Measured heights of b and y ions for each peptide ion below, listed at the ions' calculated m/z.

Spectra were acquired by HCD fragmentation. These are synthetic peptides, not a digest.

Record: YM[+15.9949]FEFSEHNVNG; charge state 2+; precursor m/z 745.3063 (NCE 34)
190.082;194 y2
311.106;999 b2
458.174;200 b3
540.253;270 y5
601.235;68 b9++
756.327;169 y7
903.396;181 y8
1032.438;135 y9
1179.506;354 y10

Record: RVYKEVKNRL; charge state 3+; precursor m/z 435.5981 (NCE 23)
315.208;999 y5++
338.692;231 b5++
379.730;176 y6++
388.227;177 b6++
402.246;263 y3
419.240;138 b3
452.274;201 b7++
530.341;437 y4
547.335;230 b4
629.409;284 y5
676.378;444 b5
758.452;99 y6
775.446;68 b6

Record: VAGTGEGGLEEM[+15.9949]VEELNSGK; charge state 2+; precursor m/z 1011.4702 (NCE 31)
147.113;142 y1
171.113;395 b2
204.134;341 y2
228.134;328 b3
291.166;696 y3
329.182;177 b4
386.203;157 b5
405.209;999 y4
515.246;143 b6
518.293;605 y5
572.267;72 b7
647.336;640 y6
742.373;80 b9
754.351;81 y14++
776.378;687 y7
847.383;71 y16++
871.416;64 b10
875.447;404 y8
926.417;112 y18++
1000.458;57 b11
1022.482;333 y9
1147.494;82 b12
1151.525;369 y10
1246.562;45 b13
1280.568;525 y11
1375.605;43 b14
1393.651;131 y12
1450.673;166 y13
1507.694;385 y14
1636.737;66 y15
1693.759;130 y16

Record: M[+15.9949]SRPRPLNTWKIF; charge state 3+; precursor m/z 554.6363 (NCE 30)
166.086;218 y1
235.075;4 b2
279.170;182 y2
322.668;21 b5++
391.176;10 b3
407.265;18 y3
427.737;3 b7++
484.758;19 b8++
535.282;113 b9++
593.345;6 y4
628.322;467 b10++
636.367;10 y10++
644.330;6 b5
692.369;999 b11++
694.392;4 y5
748.911;119 b12++

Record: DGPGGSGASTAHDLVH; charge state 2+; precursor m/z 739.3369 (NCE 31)
156.077;999 y1
173.056;14 b2
255.145;159 y2
270.108;66 b3
327.130;94 b4
368.229;88 y3
384.151;148 b5
471.183;111 b6
483.256;115 y4
504.249;42 y10++
528.205;28 b7
547.765;69 y11++
555.726;25 b13++
576.276;116 y12++
599.242;70 b8
604.786;40 y13++
612.268;28 b14++
620.315;173 y5
653.313;915 y14++
681.823;437 y15++
686.274;34 b9
691.352;96 y6
792.400;116 y7
858.359;17 b11
879.432;300 y8
950.469;109 y9
995.418;59 b12
1007.490;368 y10
1094.522;229 y11
1110.445;83 b13
1151.544;218 y12
1208.565;161 y13
1223.529;100 b14
1322.597;247 b15

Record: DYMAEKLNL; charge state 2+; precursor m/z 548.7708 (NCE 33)
132.102;255 y1
246.145;90 y2
279.098;999 b2
359.229;35 y3
409.726;47 y7++
410.138;166 b3
426.202;12 b7++
481.175;56 b4
483.223;11 b8++
487.324;228 y4
610.218;41 b5
616.366;235 y5
687.404;509 y6
818.444;300 y7
851.397;68 b7
965.440;35 b8

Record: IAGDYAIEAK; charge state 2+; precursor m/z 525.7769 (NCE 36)
147.113;123 y1
185.128;703 b2
218.150;387 y2
242.150;71 b3
347.193;485 y3
347.692;13 y6++
357.177;87 b4
460.277;408 y4
520.240;172 b5
531.314;324 y5
591.277;153 b6
694.377;390 y6
809.404;119 y7
866.425;999 y8
937.463;925 y9

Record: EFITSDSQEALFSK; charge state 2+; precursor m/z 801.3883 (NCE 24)
147.113;237 y1
234.145;351 y2
277.118;817 b2
381.213;273 y3
390.202;184 b3
491.250;160 b4
565.334;137 y5
663.333;238 y12++
694.377;139 y6
909.468;177 y8
1024.495;461 y9
1111.527;746 y10
1212.574;999 y11
1325.658;240 y12

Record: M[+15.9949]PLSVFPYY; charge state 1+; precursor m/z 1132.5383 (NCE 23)
245.095;29 b2
345.145;6 y2
358.180;77 b3
442.197;178 y3
445.212;69 b4
544.280;227 b5
589.266;290 y4
688.334;13 y5
691.348;999 b6
775.366;43 y6
788.401;34 b7
888.450;23 y7
951.464;112 b8
985.503;12 y8

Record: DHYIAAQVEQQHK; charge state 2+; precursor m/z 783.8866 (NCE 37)
147.113;13 y1
253.093;999 b2
284.172;118 y2
412.230;30 y3
416.156;708 b3
529.241;94 b4
540.289;47 y4
600.278;60 b5
669.331;71 y5
671.315;38 b6
726.373;7 y12++
768.400;47 y6
799.373;23 b7
896.458;23 y7
898.442;10 b8
967.496;81 y8
1027.484;10 b9
1038.533;141 y9
1151.617;79 y10
1314.680;51 y11

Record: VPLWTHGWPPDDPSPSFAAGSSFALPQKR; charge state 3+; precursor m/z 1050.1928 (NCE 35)
175.119;549 y1
197.128;198 b2
496.292;88 b4
528.325;917 y4
641.409;191 y5
712.446;358 y6
734.398;118 b6
782.418;432 y15++
791.420;295 b7
859.515;266 y7
874.460;257 y17++
946.547;302 y8
977.499;999 b8
989.487;117 y19++
1033.579;282 y9
1086.540;439 y21++
1090.600;833 y10
1161.637;814 y11
1232.675;669 y12
1379.743;208 y13
1401.659;282 b12
1466.775;127 y14
1563.828;273 y15
1747.913;170 y17

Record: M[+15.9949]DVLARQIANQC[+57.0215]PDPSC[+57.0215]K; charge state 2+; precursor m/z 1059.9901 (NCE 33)
307.143;164 y2
394.175;34 y3
491.228;999 y4
703.308;192 y6
863.339;75 y7
928.959;105 y16++
943.503;53 b8
991.397;25 y8
1176.477;22 y10
1256.642;35 b11
1416.672;29 b12
1628.752;85 b14